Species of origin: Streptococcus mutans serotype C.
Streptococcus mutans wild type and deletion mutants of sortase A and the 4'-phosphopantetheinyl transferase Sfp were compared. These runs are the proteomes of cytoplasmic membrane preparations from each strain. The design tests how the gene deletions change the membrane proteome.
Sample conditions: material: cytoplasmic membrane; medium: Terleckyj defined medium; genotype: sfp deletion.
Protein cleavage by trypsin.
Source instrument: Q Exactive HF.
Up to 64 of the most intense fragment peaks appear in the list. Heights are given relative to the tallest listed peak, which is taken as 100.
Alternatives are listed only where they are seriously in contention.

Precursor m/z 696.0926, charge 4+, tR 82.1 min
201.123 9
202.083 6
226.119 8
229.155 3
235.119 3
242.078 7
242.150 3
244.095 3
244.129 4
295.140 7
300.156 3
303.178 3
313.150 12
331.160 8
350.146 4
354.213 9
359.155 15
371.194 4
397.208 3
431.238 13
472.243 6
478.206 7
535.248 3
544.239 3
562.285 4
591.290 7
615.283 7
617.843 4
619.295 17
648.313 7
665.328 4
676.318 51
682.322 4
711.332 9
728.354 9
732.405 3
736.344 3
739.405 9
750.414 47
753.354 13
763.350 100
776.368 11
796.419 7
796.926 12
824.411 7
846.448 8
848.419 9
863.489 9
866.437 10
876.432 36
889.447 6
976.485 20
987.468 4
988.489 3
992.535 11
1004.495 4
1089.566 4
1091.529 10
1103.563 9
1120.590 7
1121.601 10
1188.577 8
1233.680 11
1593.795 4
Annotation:
int. LS 201.12
int. NS 202.08
int. QL 242.15
int. DQ 244.10
int. KD 244.13
int. PSQ-H2O 295.14
b3 300.16
y2 303.18
int. PSQ 313.15
y3 431.24
int. KDQY 535.25
y4 562.29
b6 615.28
y5 619.30
y6 676.32
b7-NH3 711.33
b7 728.35
y7 763.35
b8-NH3 824.41
y8 876.43
b16 2+ 889.45
y9-NH3 987.47
y9 1004.50
y10 1091.53
y11 1188.58
b14 1593.80
Rank 1: ALDNSNLLAFKDQYPSQLSGGMQQR, probability 99%
Elemental formula: C119H189N35O40S
Matched intensity: 51%
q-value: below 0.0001
From protein: Quaternary amine transport ATP-binding protein (IGS65_002935, A0AAX1K3U8)
Residues: 147-171